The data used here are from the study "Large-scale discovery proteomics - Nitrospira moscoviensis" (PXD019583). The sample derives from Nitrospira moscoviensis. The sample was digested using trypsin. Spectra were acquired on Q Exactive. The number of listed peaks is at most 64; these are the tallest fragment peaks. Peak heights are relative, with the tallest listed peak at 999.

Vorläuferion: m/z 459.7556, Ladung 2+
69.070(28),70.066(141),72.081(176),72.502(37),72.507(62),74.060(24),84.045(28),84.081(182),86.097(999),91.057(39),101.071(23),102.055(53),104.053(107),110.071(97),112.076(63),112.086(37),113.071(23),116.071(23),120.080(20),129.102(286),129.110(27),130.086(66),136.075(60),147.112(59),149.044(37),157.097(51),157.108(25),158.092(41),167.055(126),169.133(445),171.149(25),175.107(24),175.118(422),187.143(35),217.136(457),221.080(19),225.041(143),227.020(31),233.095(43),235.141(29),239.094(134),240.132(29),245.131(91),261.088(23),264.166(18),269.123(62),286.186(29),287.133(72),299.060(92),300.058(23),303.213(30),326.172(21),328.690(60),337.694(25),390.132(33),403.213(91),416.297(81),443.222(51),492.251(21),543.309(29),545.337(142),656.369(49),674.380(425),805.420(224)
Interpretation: IMEELKR [0.99]
Modified residues: none | Chemical formula: C39H71N11O12S | Theoretical neutral mass: 917.5004 Da | Protein match: sulfate adenylyltransferase (cysNC, A0A0K2G723) | Precursor neutral mass: 917.497 Da | Order not fixed by the main ion series: none
Matched peaks:
ion	m/z
imm(E-H2O)	84.045
imm(K-NH3)	84.081
imm(L/I)	86.097
imm(E)	102.055
imm(M)	104.053
imm(R-NH3)	112.086
y1-H2O+	157.108
y1-NH3+	158.092
y1+	175.118
a2+	217.136
internal ME-CO	233.095
b2+	245.131
internal ME	261.088
y4-H2O++	264.166
y2-NH3+	286.186
y2+	303.213
y5-H2O++	328.690
y5++	337.694
internal MEE	390.132
y6++	403.213
y3+	416.297
y4+	545.337
y5-H2O+	656.369
y5+	674.380
y6+	805.420